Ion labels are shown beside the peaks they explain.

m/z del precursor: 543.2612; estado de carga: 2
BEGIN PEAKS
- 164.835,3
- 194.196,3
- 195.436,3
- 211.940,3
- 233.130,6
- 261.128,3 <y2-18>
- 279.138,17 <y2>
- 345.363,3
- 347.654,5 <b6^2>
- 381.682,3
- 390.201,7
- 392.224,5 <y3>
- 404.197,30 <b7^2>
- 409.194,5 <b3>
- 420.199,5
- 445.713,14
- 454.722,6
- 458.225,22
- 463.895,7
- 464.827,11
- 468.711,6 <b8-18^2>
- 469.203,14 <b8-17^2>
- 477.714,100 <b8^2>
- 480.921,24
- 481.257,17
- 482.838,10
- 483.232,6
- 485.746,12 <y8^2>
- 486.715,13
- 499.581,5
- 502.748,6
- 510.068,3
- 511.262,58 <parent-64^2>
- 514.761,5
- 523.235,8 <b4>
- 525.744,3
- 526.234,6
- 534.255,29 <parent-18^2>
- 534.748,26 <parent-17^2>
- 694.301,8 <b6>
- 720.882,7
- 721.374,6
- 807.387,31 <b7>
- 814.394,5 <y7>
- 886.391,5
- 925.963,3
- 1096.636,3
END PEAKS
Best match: DRHNGNIM[+15.9949]L (99%)
Calculated monoisotopic mass: 1084.5084 Da | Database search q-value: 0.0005 | Precursor neutral mass: 1084.508 Da

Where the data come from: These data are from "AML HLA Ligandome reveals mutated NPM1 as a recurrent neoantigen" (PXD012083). Organism(s): Homo sapiens. Sample details: material: peripheral blood mononuclear cells; clinical group: acute myeloid leukemia; extract: HLA-bound peptides (immunoprecipitation). The peptides went into the measurement without being digested by a protease. The method of fragmentation was CID.